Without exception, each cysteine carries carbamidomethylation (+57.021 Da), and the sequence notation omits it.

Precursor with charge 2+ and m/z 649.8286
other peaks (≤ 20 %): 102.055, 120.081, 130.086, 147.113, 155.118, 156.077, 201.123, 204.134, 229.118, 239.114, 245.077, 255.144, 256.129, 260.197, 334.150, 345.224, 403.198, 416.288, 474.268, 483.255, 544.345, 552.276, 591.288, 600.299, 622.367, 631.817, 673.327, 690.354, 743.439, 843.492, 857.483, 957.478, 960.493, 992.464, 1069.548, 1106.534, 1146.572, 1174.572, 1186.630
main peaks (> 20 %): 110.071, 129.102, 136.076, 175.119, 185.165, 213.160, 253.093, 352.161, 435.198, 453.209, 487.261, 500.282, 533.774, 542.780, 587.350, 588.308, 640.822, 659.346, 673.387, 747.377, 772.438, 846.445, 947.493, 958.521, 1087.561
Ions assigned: 175.12 = y1, 500.28 = y4, 690.35 = y5, 747.38 = y6, 846.45 = y7, 947.49 = y8, 542.78 = y9++, 352.16 = b3, 453.21 = b4, 552.28 = b5, 483.26 = y4-NH3, 673.33 = y5-NH3, 533.77 = y9-H2O++, 334.15 = b3-H2O, 435.20 = b4-H2O, 591.29 = b6-H2O, 1106.53 = b10-H2O, 640.82 = prec-H2O++, 201.12 = TV internal, 229.12 = LD internal, 239.11 = HT internal, 253.09 = DH internal, 110.07 = Imm-H
Top hit: VDHTVGW[Trp->Kynurenin]PLDR
Confidence: 90%
Close rivals: n/a
Mods: oxidation to kynurenine on W7
Mass error: +0.9 ppm
Share of listed intensity explained: 48%
From protein: Electron transfer flavoprotein-ubiquinone oxidoreductase, mitochondrial (ETFDH, Q16134)
Location: 291-301
Measured neutral mass: 1297.643 Da

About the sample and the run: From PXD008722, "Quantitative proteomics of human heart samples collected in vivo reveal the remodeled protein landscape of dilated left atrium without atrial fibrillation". Sample organism: Homo sapiens. Sample details: material: right atrium biopsy; clinical group: mitral valve regurgitation; fraction: 12. Enzymatic digestion was performed using trypsin. The fragmentation method was HCD, and the measurements were made on Q Exactive.